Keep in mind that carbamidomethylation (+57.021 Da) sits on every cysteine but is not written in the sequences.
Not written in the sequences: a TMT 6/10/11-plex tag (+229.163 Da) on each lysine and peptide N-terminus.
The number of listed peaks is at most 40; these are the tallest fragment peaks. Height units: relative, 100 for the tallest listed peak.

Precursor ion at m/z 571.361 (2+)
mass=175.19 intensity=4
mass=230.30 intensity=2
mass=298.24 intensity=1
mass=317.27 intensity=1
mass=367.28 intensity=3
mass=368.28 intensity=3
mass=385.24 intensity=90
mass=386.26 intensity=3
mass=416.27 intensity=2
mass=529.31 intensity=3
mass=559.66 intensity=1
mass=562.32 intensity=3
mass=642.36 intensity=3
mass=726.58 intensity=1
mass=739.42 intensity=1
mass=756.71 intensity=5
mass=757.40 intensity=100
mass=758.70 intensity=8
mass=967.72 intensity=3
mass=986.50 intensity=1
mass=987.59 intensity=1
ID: SVLLDPIR, 99%
Mods: only the fixed ones | Chemical formula: C49[13C]4H93N12[15N]O14 | Monoisotopic mass: 1140.7069 Da | Protein match: RNA helicase (PAPYR_12712, A0ABQ8U823) | Protein's organism: Paratrimastix pyriformis | Residues whose order the peaks leave open: P6-I7
Assignments: 175.19 y1; 317.27 b1; 367.28 y3-18; 368.28 y3-17; 385.24 y3; 386.26 y3+i; 416.27 b2; 529.31 b3; 562.32 prec-18(2+); 642.36 b4; 739.42 b5-18; 757.40 b5; 967.72 b7

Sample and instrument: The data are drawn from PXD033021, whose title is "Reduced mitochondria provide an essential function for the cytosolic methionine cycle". Sample origin: Paratrimastix pyriformis. The sample: material: cells; tmt channels: differential centrifugation subcellular fractions (LOPIT). Cleaved with trypsin. Fragmentation was carried out by CID, with Orbitrap Fusion as the instrument. The fragment scans are low resolution (about ±0.5 m/z).